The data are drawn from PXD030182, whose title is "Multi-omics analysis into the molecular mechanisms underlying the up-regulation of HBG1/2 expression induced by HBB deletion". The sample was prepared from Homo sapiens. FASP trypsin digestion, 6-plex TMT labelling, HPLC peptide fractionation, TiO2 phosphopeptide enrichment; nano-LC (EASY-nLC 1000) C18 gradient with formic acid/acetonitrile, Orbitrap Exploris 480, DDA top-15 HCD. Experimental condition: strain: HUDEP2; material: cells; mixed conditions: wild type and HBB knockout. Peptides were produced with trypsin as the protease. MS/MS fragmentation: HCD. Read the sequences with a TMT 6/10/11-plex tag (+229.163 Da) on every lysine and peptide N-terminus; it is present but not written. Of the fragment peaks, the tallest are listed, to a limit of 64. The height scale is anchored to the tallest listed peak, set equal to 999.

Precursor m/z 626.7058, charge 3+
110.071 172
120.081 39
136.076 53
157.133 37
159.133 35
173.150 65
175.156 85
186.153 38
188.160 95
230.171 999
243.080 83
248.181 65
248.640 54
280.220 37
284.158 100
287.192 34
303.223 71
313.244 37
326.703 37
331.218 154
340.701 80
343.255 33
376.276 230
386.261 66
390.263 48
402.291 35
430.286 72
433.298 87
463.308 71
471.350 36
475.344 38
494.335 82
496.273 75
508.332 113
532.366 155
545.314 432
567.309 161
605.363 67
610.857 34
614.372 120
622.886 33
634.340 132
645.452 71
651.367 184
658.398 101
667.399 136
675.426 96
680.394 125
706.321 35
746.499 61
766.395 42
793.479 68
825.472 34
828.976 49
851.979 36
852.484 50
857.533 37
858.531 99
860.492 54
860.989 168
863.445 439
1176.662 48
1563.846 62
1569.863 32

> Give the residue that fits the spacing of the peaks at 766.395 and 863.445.
The spacing comes out at 97.050. That corresponds to proline (P), residue mass 97.053.

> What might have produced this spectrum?
TVDLKPDW[Dioxidation]GK
ID confidence: 90%
Other contenders: none

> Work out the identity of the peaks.
- 376.28: y1
- 433.30: y2
- 651.37: y3
- 766.40: y4
- 863.45: y5
- 610.86: y6 2+
- 667.40: y7 2+
- 331.22: b1
- 430.29: b2
- 545.31: b3
- 658.40: b4
- 508.33: b5 2+
- 614.37: b7 2+
- 634.34: y3-NH3
- 605.36: b7-H2O 2+
- 303.22: a1
- 402.29: a2
- 230.17: tag ion

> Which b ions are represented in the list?
b1, b2, b3, b4, b5 and b7.